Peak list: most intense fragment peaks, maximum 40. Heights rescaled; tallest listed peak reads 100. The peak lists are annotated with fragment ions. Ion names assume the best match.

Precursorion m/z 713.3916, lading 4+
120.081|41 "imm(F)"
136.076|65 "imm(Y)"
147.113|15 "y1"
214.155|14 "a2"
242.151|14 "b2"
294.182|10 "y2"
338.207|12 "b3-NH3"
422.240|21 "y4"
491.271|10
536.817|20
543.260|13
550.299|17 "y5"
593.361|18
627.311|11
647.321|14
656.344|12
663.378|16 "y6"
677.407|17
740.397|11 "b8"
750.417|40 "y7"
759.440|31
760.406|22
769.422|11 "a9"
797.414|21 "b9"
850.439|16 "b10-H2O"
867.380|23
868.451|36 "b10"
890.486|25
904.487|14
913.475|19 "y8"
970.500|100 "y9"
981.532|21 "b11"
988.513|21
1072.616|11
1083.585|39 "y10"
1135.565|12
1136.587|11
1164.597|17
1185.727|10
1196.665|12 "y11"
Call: QIIAGEGAGALLTGFGPTLLGYSIQGAFK
Probability correct: 99%
Mods: none
Explained intensity: 64%
Bonds covered: 15 of 28
From protein: Mitochondrial phosphate carrier protein (MIR1, P23641)
Position in protein: 62-90
Protein's organism: Saccharomyces cerevisiae
Neutral mass: 2849.537 Da
Residues the ladder does not order: Q1-I2, I3-A8, L12-T18, G26-A27

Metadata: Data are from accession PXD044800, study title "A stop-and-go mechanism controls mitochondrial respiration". The sample material stems from Saccharomyces cerevisiae. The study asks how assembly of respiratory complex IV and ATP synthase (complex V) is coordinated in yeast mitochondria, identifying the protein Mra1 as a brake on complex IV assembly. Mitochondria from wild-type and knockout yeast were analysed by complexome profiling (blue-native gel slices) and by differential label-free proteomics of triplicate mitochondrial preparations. Sample conditions: material: mitochondria. The enzyme used for digestion was trypsin. Instrument: Orbitrap Exploris 480.